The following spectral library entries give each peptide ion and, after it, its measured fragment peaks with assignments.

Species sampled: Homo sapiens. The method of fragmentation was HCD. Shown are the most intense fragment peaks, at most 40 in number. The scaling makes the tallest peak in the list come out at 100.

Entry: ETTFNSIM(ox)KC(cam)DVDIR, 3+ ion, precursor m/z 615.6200
102.055	7	a1+
110.072	15	?
120.081	60	imm. F
129.102	32	?
136.076	11	?
140.071	18	?
143.118	8	?
147.113	7	?
158.080	4	?
158.093	5	y1-NH3+
171.112	4	?
173.129	8	int. SI-CO
175.119	25	y1+
185.092	11	?
195.076	8	?
201.123	5	int. SI
202.082	5	int. NS
203.102	5	a2+
212.139	5	?
213.087	6	b2-H2O+
221.128	18	?
262.118	6	int. FN
268.130	4	?
276.137	7	int. M(ox)K
278.113	5	?
288.203	100	y2+
296.123	4	?
397.186	5	?
403.229	6	y3+
417.187	6	?
502.298	10	y4+
617.327	9	y5+
651.826	4	?
699.412	7	?
706.892	5	?
777.354	19	y6+
799.440	5	?
905.453	12	y7+
988.492	15	y8-CH4SO+
989.482	6	?
Match confidence: 99%